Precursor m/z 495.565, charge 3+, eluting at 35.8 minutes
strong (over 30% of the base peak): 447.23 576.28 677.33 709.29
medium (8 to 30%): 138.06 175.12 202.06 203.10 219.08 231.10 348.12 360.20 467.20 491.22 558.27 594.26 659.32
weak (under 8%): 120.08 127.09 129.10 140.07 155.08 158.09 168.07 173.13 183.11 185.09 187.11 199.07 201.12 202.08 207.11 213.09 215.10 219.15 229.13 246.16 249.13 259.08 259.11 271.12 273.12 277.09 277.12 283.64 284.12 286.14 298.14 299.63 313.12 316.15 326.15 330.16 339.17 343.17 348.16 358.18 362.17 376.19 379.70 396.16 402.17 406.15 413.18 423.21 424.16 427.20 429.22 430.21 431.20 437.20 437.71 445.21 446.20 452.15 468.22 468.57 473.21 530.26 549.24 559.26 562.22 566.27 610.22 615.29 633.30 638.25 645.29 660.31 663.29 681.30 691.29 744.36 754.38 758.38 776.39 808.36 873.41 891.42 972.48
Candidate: AM[Oxidation]EFVDVTESNAR
Probability correct: 99%
Next best: n/a
Mods: oxidation on M2 | Elemental formula: C61H97N17O24S | Monoisotopic mass: 1483.6613 Da | Share of listed intensity explained: 82% | Cleavages seen: 10 of 12 | Observed mass: 1483.673 Da
Assignments: 175.12 is y1 +R | 246.16 is y2 +A | 360.20 is y3 +N | 447.23 is y4 +S | 576.28 is y5 +E | 677.33 is y6 +T | 339.17 is y6++ | 776.39 is y7 +V | 891.42 is y8 +D | 219.08 is b2 +AM[Oxidation] | 348.12 is b3 +E | 594.26 is b5 +FV | 709.29 is b6 +D | 808.36 is b7 +V | 158.09 is y1-NH3 | 229.13 is y2-NH3 | 343.17 is y3-NH3 | 429.22 is y4-H2O | 430.21 is y4-NH3 | 558.27 is y5-H2O | 659.32 is y6-H2O | 330.16 is y6-H2O++ | 758.38 is y7-H2O | 379.70 is y7-H2O++ | 873.41 is y8-H2O | 972.48 is y9-H2O | 155.08 is b2-CH4SO | 284.12 is b3-CH4SO | 431.20 is b4-CH4SO | 530.26 is b5-CH4SO | 645.29 is b6-CH4SO | 691.29 is b6-H2O | 744.36 is b7-CH4SO | 566.27 is a5 | 681.30 is a6 | 173.13 is internal-VT-CO | 183.11 is internal-VT-H2O | 187.11 is internal-VD-CO | 201.12 is internal-VT | 202.08 is internal-SN | 203.10 is internal-TE-CO | 213.09 is internal-TE-H2O | 215.10 is internal-VD | 231.10 is internal-TE | 249.13 is internal-EF-CO | 259.08 is internal-M[Oxidation]E-H2O | 259.11 is internal-EF-H2O | 273.12 is internal-SNA | 277.09 is internal-M[Oxidation]E | 277.12 is internal-EF | 298.14 is internal-DVT-H2O | 316.15 is internal-DVT | 362.17 is internal-FVD | 406.15 is internal-M[Oxidation]EF-H2O | 424.16 is internal-M[Oxidation]EF | 491.22 is internal-EFVD | 120.08 is imm(F)

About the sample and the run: Sample organism: Homo sapiens. Digestion of the proteins employed trypsin. Dissociation method: HCD.